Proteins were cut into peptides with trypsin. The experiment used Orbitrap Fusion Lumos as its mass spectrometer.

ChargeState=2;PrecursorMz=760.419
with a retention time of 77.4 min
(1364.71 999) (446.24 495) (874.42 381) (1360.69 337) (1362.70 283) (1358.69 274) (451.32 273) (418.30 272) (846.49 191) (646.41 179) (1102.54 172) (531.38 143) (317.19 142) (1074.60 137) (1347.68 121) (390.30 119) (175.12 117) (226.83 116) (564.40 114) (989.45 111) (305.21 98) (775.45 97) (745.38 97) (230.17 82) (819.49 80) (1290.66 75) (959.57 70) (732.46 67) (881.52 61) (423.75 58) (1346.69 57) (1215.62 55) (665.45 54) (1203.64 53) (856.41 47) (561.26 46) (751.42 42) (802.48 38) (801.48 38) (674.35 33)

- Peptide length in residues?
  Length: 11 residues.

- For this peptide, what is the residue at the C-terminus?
  Arginine [R].

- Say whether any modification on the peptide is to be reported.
  Yes, modified as follows: a TMTpro tag on the N-terminus.

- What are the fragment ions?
  175.12,y1 +R
317.19,y3 +AA
446.24,y4 +E
561.26,y5 +D
674.35,y6 +I
745.38,y7 +A
874.42,y8 +E
989.45,y9 +D
1102.54,y10 +I
418.30,b1 +(+304.21)-L
531.38,b2 +I
646.41,b3 +D
775.45,b4 +E
846.49,b5 +A
959.57,b6 +I
1074.60,b7 +D
1203.64,b8 +E
856.41,y8-H2O
390.30,a1
751.42,precursor-H2O²⁺
305.21,whole tag

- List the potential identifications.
  (+304.21)-LIDEAIDEAAR (prob. 0.99)

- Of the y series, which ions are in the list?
  y1, y3, y4, y5, y6, y7, y8, y9 and y10.